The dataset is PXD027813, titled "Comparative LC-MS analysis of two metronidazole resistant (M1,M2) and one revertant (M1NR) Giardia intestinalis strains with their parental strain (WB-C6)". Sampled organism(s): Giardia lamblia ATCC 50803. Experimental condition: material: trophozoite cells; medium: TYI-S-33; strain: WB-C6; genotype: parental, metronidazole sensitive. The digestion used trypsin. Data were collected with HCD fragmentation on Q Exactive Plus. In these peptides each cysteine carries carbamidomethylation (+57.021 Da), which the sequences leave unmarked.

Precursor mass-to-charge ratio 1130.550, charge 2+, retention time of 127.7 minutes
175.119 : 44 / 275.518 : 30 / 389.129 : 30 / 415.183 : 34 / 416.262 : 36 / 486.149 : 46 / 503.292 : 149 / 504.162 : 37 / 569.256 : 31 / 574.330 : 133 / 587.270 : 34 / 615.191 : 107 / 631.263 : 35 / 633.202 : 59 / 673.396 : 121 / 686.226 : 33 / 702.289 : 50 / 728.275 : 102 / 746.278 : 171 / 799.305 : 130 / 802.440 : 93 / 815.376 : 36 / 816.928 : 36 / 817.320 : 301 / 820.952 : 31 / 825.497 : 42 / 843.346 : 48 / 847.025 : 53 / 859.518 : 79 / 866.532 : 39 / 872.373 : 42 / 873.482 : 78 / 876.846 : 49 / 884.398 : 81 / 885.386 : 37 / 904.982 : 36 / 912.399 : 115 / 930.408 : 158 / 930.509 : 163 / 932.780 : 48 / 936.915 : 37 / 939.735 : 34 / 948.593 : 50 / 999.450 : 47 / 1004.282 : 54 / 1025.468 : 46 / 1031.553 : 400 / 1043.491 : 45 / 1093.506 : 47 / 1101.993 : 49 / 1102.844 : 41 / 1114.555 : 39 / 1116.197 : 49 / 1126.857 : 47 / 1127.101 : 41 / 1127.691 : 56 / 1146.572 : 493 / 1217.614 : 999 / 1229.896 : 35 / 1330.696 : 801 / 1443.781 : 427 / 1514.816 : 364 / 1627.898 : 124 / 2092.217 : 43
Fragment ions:
mz,ion
175.119,y1
389.129,b4
415.183,internal GDEL
416.262,y4
486.149,b5-H2O
503.292,y5
504.162,b5
574.330,y6
615.191,b6-H2O
633.202,b6
673.396,y7
728.275,b7-H2O
746.278,b7
799.305,b8-H2O
802.440,y8
817.320,b8
873.482,y9
912.399,b9-H2O
930.408,b9
930.509,y10
1025.468,b10-H2O
1031.553,y11
1043.491,b10
1146.572,y12
1217.614,y13
1330.696,y14
1443.781,y15
1514.816,y16
1627.898,y17
Interpretation: DDTGDELALLADTGAEVASGALR
Conf.: near certain
Modifications: none
Calculated mass: 2259.0866 Da
Backbone bonds with an ion: 17 of 22
Protein: ATP-dependent RNA helicase p47 (GL50803_0016376, A0A644F7Y3)